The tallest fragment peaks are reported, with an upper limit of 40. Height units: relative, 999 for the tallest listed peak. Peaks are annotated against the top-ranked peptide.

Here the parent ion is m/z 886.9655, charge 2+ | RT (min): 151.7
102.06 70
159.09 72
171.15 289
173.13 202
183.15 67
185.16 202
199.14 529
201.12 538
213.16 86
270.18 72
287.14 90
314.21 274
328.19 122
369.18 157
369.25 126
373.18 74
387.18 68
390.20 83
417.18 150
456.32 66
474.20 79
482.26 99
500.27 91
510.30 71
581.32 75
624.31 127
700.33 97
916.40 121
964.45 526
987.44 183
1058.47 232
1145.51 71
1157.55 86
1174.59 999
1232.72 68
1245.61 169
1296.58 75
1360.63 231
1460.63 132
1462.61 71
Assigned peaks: 1174.59 = y12+; 201.12 = b2+; 964.45 = y10+; 314.21 = b3+; 1360.63 = y14+; 185.16 = VI-CO internal; 173.13 = a2+; 1245.61 = y13+; 624.31 = y6+; 328.19 = IVD internal; 213.16 = VI internal; 1157.55 = y12-NH3+; 581.32 = b6-H2O+; 510.30 = b5-H2O+
Leading candidate: TVIVDAPLPGADAFSSGR - probable
Formula: C78H125N21O26; Monoisotopic mass: 1771.9105 Da; Precursor mass error: +3.4 ppm; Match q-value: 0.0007; Taxon: Physcomitrium patens; Precursor neutral mass: 1771.916 Da
Apparently also in the isolation window: VVIGMDVAASEFYNEK, 2+, precursor 886.44. Ions: 199.14 = b2+; 369.25 = b4+; 700.33 = y5+; 916.40 = y7+; 987.44 = y8+; 1058.47 = y9+; 1460.63 = y13+

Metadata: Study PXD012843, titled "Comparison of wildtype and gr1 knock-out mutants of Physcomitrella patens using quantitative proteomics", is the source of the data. The material is from Physcomitrium patens. Recorded for this sample: material: protonema; treatment: low light; mixed genotypes: wild type background (plastid roGFP2 sensor line) and gr1 knockout. enzyme=trypsin. The instrument was Q Exactive, and the fragmentation method was HCD.